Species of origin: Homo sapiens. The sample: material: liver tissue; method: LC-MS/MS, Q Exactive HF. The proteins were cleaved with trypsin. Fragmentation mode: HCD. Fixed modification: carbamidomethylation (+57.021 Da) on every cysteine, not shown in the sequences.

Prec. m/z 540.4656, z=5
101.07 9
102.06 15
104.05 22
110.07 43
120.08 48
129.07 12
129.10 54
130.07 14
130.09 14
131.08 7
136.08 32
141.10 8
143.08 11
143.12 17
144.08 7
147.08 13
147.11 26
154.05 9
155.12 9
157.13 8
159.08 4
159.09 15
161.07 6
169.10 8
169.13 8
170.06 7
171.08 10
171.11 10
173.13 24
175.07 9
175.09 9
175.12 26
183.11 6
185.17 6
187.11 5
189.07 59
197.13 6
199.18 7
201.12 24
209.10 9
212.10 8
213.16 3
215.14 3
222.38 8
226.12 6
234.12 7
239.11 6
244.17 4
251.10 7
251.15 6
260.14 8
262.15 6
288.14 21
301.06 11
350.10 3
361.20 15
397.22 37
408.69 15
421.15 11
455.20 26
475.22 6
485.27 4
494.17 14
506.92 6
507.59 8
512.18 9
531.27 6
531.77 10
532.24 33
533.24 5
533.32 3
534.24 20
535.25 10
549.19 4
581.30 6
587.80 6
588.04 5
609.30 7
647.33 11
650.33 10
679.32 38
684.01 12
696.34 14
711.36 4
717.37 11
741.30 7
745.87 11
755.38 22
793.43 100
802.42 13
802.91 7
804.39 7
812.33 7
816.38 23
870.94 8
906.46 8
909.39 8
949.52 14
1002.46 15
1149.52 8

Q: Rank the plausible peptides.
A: LSSM[+15.9949]DVTHAHLVNKFWHFGGNER
Assignment confidence: 99%

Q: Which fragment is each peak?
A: immonium F at 120.08 | immonium H at 110.07 | y6 at 679.32 | y5 at 532.24 | y1 at 175.12 | b2 at 201.12 | a2 at 173.13 | y7 at 816.38 | y19^3+ at 755.38 | immonium M at 104.05 | y8 at 1002.46 | immonium E at 102.06 | immonium W at 159.09 | y7^2+ at 408.69 | y11^2+ at 696.34 | y13^2+ at 802.42 | y17^3+ at 684.01 | y12^2+ at 745.87 | y16^3+ at 650.33 | y9 at 1149.52 | y15^2+ at 906.46 | y14^2+ at 870.94 | y20^3+ at 804.39 | y4 at 475.22 | b2-H2O at 183.11 | internal-SM[+15.9949]D at 350.10

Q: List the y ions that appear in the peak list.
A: y1, y4, y5, y6, y7, y8, y9, y11, y12, y13, y14, y15, y16, y17, y19 and y20.